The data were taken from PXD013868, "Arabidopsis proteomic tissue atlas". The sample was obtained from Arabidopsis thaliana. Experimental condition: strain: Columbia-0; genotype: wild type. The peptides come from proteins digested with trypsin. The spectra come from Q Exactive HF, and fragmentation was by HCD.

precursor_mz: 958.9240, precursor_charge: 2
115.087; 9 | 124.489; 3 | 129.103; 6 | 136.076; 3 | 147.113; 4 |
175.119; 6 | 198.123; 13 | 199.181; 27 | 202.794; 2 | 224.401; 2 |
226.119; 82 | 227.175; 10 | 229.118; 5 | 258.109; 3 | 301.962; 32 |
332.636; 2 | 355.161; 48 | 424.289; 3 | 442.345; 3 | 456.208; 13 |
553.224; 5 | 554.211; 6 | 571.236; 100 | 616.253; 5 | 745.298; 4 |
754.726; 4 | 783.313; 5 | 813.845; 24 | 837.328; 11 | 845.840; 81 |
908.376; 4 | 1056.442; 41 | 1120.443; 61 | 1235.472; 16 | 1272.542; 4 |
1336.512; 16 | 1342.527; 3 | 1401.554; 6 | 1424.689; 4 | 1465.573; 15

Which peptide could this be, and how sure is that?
{"LIPQETDPDYEM[Oxidation]FM[Oxidation]R": "very strong"}

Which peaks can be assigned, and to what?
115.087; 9 unknown | 124.489; 3 unknown | 129.103; 6 unknown | 136.076; 3 immonium Y | 147.113; 4 unknown |
175.119; 6 y1 | 198.123; 13 unknown | 199.181; 27 a2 | 202.794; 2 unknown | 224.401; 2 unknown |
226.119; 82 unknown | 227.175; 10 b2 | 229.118; 5 unknown | 258.109; 3 unknown | 301.962; 32 unknown |
332.636; 2 unknown | 355.161; 48 int PQE | 424.289; 3 unknown | 442.345; 3 unknown | 456.208; 13 int PQET |
553.224; 5 unknown | 554.211; 6 unknown | 571.236; 100 int PQETD | 616.253; 5 y4 | 745.298; 4 y5 |
754.726; 4 unknown | 783.313; 5 unknown | 813.845; 24 y13-CH4SO^2 | 837.328; 11 y13-NH3^2 | 845.840; 81 y13^2 |
908.376; 4 y6 | 1056.442; 41 y8-CH4SO | 1120.443; 61 y8 | 1235.472; 16 y9 | 1272.542; 4 unknown |
1336.512; 16 y10 | 1342.527; 3 unknown | 1401.554; 6 y11-CH4SO | 1424.689; 4 unknown | 1465.573; 15 y11

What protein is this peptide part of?
Lipoxygenase 6, chloroplastic (LOX6, Q9CAG3), residues 791 to 805 (other genes whose proteins hold it: 3).

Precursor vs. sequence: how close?
Error in ppm: +0.1 (calculated m/z 958.9239).

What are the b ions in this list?
b2.